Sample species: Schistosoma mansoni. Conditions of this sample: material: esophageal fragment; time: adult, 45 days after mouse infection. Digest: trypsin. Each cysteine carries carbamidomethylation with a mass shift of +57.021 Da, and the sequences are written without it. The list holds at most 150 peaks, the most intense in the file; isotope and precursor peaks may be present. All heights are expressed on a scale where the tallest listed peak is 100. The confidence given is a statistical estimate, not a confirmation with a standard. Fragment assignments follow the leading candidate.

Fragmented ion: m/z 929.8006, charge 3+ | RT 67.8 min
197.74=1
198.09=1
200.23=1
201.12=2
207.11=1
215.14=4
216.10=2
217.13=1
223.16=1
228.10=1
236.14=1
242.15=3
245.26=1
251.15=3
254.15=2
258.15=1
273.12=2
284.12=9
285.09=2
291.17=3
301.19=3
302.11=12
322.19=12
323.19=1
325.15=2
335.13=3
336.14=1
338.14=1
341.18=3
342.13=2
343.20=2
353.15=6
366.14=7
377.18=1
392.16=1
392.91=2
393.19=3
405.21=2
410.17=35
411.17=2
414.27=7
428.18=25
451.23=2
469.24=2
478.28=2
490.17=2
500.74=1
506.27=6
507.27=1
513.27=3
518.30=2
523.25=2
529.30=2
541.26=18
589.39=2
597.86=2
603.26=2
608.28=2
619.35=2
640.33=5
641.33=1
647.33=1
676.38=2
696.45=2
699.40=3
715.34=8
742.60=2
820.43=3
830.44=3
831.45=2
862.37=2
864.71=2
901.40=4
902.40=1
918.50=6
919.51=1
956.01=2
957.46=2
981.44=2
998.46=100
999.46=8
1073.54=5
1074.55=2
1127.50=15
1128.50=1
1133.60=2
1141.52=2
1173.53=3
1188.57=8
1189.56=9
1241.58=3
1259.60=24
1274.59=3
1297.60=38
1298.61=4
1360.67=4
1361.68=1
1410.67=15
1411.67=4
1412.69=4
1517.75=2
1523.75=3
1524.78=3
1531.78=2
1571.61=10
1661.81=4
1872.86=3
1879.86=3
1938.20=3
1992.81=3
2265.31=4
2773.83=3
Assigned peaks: [(198.09, "internal-TN-18"), (201.12, "internal-VT"), (216.10, "internal-TN"), (223.16, "internal-HL-28"), (251.15, "internal-HL"), (258.15, "internal-SGL"), (284.12, "b3-17"), (322.19, "y2"), (323.19, "y2 iso1"), (393.19, "internal-PSAH"), (428.18, "b5-17"), (451.23, "y3"), (506.27, "internal-PSAHL"), (541.26, "b6-17"), (619.35, "internal-PSAHLI"), (640.33, "b7-17"), (641.33, "b7-17 iso1"), (715.34, "y5"), (901.40, "y7"), (902.40, "y7 iso1"), (981.44, "y8-17"), (998.46, "y8"), (999.46, "y8 iso1"), (1127.50, "y9"), (1128.50, "y9 iso1"), (1297.60, "y11"), (1298.61, "y11 iso1"), (1360.67, "b14-17"), (1361.68, "b14-17 iso1")]
Matches:
1. QATSGLVTNPSAHLIGLEPGETYEFR [90%]
Modifications: none
Formula: C123H191N33O41
Share of listed intensity explained: 48%
Bond coverage: 7 of 25
Observed mass: 2786.380 Da
Order taken from the database: Q1-I15, G16-L17, G20-E21, T22-Y23, F25-R26